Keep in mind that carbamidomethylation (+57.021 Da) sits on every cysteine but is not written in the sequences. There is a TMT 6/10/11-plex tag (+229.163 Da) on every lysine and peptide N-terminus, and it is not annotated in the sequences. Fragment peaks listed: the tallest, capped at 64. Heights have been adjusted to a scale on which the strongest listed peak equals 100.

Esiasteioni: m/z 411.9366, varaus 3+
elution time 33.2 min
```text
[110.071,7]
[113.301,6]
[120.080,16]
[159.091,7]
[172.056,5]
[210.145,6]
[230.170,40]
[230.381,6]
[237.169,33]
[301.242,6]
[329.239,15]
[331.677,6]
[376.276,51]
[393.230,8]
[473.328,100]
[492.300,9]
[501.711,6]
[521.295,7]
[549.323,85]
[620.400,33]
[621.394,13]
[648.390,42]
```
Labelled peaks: y1 = 376.276, y2 = 473.328, y2^2+ = 237.169, b1 = 329.239, b2 = 492.300, b3 = 549.323, b4 = 648.390, a1 = 301.242, a4 = 620.400, cleaved tag = 230.170
Ranking:
#1 VYGVIPK, 99%
Modifications: only the fixed ones
Theoretical neutral mass: 1232.7898 Da
Cleavages seen: 6 of 6
Protein: Ribonuclease T2 (RNASET2, O00584)
Species: Homo sapiens

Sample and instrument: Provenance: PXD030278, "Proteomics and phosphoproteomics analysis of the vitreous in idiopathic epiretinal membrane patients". Origin (species): Homo sapiens. Conditions of this sample: material: vitreous humor. Enzyme used for proteolysis: trypsin. Instrument and fragmentation method: Orbitrap Exploris 480, HCD.